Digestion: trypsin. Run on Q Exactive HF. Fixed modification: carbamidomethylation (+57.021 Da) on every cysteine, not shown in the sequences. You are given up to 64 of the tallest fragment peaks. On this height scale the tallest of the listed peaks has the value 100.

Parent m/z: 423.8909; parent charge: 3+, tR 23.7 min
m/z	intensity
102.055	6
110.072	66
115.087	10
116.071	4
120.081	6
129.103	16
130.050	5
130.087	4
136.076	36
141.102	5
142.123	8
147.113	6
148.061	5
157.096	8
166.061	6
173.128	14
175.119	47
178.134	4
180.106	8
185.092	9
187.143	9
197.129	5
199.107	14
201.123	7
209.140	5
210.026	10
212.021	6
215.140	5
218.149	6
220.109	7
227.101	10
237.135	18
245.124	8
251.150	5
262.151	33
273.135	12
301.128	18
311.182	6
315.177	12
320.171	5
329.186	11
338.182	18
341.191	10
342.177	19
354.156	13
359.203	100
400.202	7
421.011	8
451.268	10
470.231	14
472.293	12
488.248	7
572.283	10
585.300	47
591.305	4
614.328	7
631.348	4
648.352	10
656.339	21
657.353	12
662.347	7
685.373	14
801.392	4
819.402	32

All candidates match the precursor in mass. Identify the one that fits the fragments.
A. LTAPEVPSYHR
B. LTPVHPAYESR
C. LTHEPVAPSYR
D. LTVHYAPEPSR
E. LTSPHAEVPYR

LTVHYAPEPSR, candidate D.

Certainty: high, 99%
What each peak is: y1 175.119, y2 262.151, y3 359.203, y3²⁺ 180.106, y4 488.248, y5 585.300, y6 656.339, y7 819.402, b2 215.140, b4 451.268, b5 614.328, b6 685.373, y2-NH3 245.124, y3-H2O 341.191, y3-NH3 342.177, y4-H2O 470.231, y7-H2O 801.392, b2-H2O 197.129, a2 187.143, int PS-CO 157.096, int TV-CO 173.128, int PS 185.092, int PE-CO 199.107, int TV 201.123, int VH-CO 209.140, int PE 227.101, int VH 237.135, int HY-CO 273.135, int HY 301.128, int TVH-H2O 320.171, int TVH 338.182, int VHY 400.202, Imm-E 102.055, Imm-H 110.072, Imm-Y 136.076